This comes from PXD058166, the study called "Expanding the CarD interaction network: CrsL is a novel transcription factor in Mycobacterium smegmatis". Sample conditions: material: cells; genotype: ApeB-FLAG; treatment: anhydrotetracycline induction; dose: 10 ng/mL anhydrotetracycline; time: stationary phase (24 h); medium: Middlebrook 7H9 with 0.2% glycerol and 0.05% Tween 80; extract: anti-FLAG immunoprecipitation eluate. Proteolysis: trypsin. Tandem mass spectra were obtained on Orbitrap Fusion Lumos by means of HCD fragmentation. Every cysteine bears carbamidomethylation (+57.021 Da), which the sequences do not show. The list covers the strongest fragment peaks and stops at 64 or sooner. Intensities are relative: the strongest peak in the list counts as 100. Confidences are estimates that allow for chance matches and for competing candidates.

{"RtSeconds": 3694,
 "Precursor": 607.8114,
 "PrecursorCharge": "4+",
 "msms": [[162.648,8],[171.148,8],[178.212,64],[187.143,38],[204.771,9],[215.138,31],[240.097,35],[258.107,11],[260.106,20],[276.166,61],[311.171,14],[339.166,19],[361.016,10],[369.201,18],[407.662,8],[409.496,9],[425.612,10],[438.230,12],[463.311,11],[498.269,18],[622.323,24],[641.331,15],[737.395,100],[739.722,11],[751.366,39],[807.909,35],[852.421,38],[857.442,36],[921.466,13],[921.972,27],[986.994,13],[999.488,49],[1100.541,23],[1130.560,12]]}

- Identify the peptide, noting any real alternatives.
  #1 EQVVMQVLEELEMTKHLDTR, confident, 99%

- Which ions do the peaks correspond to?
  276.166 [y2], 751.366 [y12^2], 857.442 [y14^2], 807.909 [y13^2], 240.097 [b2-H2O], 921.972 [y15^2 isotope], 622.323 [y10^2], 339.166 [b3-H2O], 641.331 [y5], 921.466 [y15^2], 986.994 [y16^2], 1130.560 [y9], 438.230 [b4-H2O], 258.107 [b2]

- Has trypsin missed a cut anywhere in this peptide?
  Yes, 1; the enzyme did not cut after K15.

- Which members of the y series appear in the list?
  y2, y5, y9, y10, y12, y13, y14, y15 and y16.